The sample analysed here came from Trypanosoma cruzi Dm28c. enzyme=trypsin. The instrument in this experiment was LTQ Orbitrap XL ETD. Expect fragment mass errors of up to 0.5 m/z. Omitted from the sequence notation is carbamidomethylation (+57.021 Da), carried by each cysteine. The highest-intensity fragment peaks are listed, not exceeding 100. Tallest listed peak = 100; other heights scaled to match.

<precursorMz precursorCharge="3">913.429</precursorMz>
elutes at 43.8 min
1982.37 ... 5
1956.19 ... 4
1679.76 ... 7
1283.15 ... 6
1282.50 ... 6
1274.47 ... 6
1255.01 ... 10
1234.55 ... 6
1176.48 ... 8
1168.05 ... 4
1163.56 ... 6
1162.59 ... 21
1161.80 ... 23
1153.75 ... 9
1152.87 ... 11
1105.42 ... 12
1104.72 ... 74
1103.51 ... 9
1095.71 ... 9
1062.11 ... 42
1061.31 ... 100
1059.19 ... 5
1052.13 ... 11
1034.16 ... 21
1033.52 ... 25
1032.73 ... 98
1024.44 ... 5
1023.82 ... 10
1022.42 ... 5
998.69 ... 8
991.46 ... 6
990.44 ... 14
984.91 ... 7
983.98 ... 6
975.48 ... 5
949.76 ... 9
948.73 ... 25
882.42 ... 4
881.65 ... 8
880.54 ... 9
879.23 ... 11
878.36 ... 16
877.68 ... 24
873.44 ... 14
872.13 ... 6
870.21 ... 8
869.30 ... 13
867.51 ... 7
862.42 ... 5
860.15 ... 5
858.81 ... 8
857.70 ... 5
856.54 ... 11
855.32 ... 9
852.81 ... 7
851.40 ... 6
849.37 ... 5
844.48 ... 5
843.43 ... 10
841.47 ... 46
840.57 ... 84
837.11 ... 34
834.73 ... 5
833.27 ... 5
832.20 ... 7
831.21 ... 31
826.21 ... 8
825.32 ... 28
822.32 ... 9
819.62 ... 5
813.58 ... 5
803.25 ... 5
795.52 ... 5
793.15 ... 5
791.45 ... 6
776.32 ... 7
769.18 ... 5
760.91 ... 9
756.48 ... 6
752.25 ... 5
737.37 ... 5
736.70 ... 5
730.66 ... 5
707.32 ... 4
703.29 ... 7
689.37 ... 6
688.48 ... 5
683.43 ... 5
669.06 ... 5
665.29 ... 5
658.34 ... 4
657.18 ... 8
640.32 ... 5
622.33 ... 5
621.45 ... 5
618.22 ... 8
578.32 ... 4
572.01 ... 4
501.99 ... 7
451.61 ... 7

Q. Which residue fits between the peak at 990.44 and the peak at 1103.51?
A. Measured gap 113.07 versus residue mass 113.08: a match to leucine or isoleucine (L/I).

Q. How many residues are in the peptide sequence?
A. 25 residues.

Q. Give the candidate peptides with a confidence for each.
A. TEWNSGPATDPATHAVLFSSGYHHR (confidence 99%)

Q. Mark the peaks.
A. 990.44 (y8), 1103.51 (y9), 1679.76 (y15), 840.57 (y15++), 983.98 (y18++), 1032.73 (y19++), 1061.31 (y20++), 1104.72 (y21++), 1161.80 (y22++), 1255.01 (y23++), 837.11 (y23+++), 618.22 (b5), 1282.50 (b24++), 1052.13 (y20-H2O++), 1095.71 (y21-H2O++), 657.18 (b6-H2O), 825.32 (b8-H2O or y7-H2O), 843.43 (y7 or b8), 948.73 (y17++ or b18++), 1023.82 (y19-H2O++ or y19-NH3++), 1152.87 (y22-H2O++ or y22-NH3++), 991.46 (y8 iso1)

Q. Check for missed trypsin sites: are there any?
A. No, none.